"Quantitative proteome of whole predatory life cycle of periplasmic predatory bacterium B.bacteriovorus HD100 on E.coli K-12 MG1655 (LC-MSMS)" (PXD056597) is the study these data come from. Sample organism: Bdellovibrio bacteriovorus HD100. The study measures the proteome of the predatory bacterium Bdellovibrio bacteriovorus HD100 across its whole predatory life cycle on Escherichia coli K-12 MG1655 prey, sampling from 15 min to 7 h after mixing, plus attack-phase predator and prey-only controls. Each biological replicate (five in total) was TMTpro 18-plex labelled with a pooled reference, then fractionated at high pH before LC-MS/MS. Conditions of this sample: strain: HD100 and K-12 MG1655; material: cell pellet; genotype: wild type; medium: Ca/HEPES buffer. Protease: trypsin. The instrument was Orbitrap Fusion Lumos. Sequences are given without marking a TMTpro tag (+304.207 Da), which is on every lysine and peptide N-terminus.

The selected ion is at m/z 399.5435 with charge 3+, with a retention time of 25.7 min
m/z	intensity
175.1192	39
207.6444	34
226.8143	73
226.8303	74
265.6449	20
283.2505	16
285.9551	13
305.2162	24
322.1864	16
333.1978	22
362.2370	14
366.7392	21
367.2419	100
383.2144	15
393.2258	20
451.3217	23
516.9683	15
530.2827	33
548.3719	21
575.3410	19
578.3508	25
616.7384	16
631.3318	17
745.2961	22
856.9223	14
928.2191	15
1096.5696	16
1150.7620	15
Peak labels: 175.1192 y1 | 530.2827 y4 | 305.2162 whole tag | 393.2258 y3 | 265.6449 y4++ | 631.3318 y5 | 322.1864 y2
First choice: M(+15.99)NTHAFR
Reliability: high
Other contenders: -
Molecular formula: C45[13C]7H82N14[15N]2O14S | Monoisotopic mass: 1195.6093 Da | Mass error: -0.5 ppm | Intensity explained: 22% | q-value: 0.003 | Protein match: SAM-dependent methyltransferase (Bd3292, Q6MI77) | Protein's organism: Bdellovibrio bacteriovorus